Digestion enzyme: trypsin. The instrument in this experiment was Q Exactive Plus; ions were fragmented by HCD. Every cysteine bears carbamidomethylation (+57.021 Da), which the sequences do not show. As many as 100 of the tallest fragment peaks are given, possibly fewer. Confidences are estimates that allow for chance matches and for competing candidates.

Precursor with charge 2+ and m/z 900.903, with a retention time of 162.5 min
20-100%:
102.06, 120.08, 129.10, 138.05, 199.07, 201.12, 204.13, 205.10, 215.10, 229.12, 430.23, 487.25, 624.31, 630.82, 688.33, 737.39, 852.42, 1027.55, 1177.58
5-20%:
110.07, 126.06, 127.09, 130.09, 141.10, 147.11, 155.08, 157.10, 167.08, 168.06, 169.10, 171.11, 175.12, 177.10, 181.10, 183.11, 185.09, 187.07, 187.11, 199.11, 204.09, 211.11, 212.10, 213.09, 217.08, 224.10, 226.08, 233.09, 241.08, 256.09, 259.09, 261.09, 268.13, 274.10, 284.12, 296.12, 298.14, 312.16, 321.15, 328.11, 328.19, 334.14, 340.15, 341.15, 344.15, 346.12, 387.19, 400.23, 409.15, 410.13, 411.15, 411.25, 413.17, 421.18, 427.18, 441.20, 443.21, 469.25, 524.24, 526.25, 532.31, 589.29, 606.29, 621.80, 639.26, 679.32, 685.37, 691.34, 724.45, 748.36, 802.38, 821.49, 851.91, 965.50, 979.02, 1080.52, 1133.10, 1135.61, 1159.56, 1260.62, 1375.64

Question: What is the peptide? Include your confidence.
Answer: {"VDIDT[Phospho]PDIDIHGPEGK": "99%"}

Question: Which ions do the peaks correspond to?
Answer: 102.06 imm E, 110.07 imm H, 129.10 y1-H2O, 130.09 y1-NH3, 147.11 y1, 187.11 a2, 204.13 y2, 215.10 b2, 284.12 GPE internal, 328.19 b3, 341.15 GPEG internal, 344.15 DID internal, 410.13 IDT[Phospho] internal, 421.18 HGPE internal, 430.23 y4, 441.20 PDID internal, 443.21 b4, 487.25 y5, 526.25 b5-H3PO4, 589.29 y11++, 606.29 y6-H2O, 624.31 y6, 630.82 y12-H3PO4++, 688.33 y13-H3PO4++, 691.34 PDIDIH internal, 737.39 y7, 802.38 y15-H3PO4++, 851.91 precursor-H3PO4++, 852.42 y8, 965.50 y9, 1159.56 y11-H2O, 1177.58 y11, 1260.62 y12-H3PO4, 1375.64 y13-H3PO4